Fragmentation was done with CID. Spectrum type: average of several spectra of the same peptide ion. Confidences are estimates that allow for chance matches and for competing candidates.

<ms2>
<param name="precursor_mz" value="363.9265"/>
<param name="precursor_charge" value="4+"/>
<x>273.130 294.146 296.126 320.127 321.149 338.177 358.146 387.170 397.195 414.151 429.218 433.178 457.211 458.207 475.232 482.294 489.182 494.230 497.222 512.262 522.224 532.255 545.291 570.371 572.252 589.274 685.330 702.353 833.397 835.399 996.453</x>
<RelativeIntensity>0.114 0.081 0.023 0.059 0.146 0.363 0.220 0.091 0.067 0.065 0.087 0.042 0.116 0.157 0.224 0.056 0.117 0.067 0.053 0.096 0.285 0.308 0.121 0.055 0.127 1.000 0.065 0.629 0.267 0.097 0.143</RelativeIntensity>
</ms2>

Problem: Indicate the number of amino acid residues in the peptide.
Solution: The peptide is 12 residues long.

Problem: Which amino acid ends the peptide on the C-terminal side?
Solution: Arginine (R).

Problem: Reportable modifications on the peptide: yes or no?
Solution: Nope.

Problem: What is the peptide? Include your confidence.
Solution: YVGHYMLGGHYR - confident, 99%

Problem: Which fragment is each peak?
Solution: 589.274 -> y5, 702.353 -> y6, 338.177 -> y2, 532.255 -> y4, 833.397 -> y7, 475.232 -> y3, 358.146 -> internal-GHY, 458.207 -> y3-17, 321.149 -> y2-17, 996.453 -> y8, 572.252 -> y5-17, 489.182 -> internal-GHYM, 457.211 -> b4, 429.218 -> a4, 294.146 -> internal-VGH, 685.330 -> y6-17